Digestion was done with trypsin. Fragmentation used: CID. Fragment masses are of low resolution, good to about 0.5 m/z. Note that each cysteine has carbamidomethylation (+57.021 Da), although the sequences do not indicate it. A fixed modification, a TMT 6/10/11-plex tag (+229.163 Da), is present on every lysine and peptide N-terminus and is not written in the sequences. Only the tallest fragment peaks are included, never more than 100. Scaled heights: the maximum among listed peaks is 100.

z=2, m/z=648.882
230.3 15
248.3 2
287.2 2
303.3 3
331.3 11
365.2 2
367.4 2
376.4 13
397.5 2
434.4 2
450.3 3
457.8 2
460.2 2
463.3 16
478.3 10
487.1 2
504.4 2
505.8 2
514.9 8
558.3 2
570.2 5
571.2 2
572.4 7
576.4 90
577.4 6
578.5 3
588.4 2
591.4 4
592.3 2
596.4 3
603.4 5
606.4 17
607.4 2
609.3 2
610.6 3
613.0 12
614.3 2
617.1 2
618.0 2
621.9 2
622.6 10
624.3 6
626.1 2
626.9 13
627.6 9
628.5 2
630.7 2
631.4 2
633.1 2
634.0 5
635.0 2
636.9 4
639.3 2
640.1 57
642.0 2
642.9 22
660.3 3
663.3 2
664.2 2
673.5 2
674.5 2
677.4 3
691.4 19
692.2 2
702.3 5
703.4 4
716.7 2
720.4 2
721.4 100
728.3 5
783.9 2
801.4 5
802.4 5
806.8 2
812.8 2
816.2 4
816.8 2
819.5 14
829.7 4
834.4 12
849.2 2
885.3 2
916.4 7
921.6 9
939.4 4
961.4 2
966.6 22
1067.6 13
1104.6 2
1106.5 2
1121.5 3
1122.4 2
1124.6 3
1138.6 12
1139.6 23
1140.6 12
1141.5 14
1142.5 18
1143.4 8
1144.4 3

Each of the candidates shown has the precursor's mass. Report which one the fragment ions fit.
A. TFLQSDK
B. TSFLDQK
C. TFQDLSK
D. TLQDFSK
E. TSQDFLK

C, i.e. TFQDLSK. Matched b and y ions per candidate: 9 for A, 5 for B, 12 for C, 8 for D and 5 for E.

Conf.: almost certain
Annotation: b4 721.4; y3 576.4; prec-H2O++ 640.1; y6 966.6; y4 691.4; b3 606.4; y2 463.3; y5 819.5; y1 376.4; b5 834.4; b1 331.3; b2 478.3; b6 921.6; y3 M+1 577.4; a1 303.3; a2 450.3; b2-H2O 460.2; y4-H2O 673.5; y4 M+1 692.2; b3-H2O 588.4; b3 M+1 607.4